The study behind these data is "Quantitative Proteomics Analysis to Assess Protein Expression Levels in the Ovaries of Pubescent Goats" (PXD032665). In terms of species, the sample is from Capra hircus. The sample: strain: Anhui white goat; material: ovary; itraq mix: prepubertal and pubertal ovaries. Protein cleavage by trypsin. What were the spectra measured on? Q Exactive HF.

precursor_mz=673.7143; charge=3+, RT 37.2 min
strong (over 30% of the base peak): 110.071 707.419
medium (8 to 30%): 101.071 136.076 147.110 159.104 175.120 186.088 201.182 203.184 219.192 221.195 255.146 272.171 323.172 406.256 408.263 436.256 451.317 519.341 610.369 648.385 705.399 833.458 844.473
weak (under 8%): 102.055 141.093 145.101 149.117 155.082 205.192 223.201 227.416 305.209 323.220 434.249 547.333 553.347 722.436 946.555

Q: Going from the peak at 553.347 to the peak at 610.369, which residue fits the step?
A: The step is 57.022; glycine (G) has residue mass 57.021 and matches it.

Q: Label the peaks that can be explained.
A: 175.120 -> y1, 272.171 -> y2, 553.347 -> y5, 610.369 -> y6, 707.419 -> y7, 844.473 -> y8, 406.256 -> b1, 519.341 -> b2, 648.385 -> b3, 705.399 -> b4, 833.458 -> b5, 946.555 -> b6, 255.146 -> y2-NH3, 155.082 -> internal PG, 186.088 -> internal GQ, 323.172 -> internal PGPA, 436.256 -> internal PGPAI, 101.071 -> imm. Q, 102.055 -> imm. E, 110.071 -> imm. H

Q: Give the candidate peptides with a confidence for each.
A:
  [iTRAQ8plex]-TLEGQLTQHPGPAIPR	0.99

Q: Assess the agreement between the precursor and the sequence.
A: Calc. m/z 673.7145, error -0.3 ppm.